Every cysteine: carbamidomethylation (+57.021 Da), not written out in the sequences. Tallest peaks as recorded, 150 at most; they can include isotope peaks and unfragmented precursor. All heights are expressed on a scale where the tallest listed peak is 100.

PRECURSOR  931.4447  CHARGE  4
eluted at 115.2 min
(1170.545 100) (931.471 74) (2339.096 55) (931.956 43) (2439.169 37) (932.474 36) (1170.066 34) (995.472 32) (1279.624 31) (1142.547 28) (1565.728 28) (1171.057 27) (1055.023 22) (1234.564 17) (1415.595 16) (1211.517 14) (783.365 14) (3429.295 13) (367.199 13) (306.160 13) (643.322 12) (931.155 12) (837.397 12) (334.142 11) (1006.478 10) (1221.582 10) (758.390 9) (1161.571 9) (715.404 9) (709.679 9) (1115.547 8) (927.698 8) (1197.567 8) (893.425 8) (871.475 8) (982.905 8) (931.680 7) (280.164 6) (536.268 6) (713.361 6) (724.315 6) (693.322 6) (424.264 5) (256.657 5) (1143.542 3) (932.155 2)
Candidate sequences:
1) WFNADKGFGFITPDDGSKDVFVHFSAIQNDGYK (0.90)
Formula: C173H240N42O51
Calculated mass: 3721.7478 Da
Share of listed intensity explained: 43%
Bond coverage: 10 of 32
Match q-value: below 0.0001
Measured neutral mass: 3721.750 Da
Assigned peaks:
- 306.160: a2
- 367.199: y3
- 709.679: y19^3
- 724.315: y6
- 837.397: y7
- 995.472: y9
- 1006.478: y18^2
- 1055.023: y19-H2O^2
- 1142.547: y10
- 1143.542: y10 iso1
- 1170.066: y21^2
- 1170.545: b10
- 1279.624: y11
- 2339.096: y21

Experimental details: Taxonomy: Salmonella enterica subsp. enterica serovar Typhimurium str. 14028S. Conditions of this sample: strain: 14028s (NCTC 12023); genotype: wild type; material: whole cell lysate; treatment: growth temperature 20 °C; medium: LB medium. Proteins were digested with trypsin. Instrument for these spectra: Q Exactive.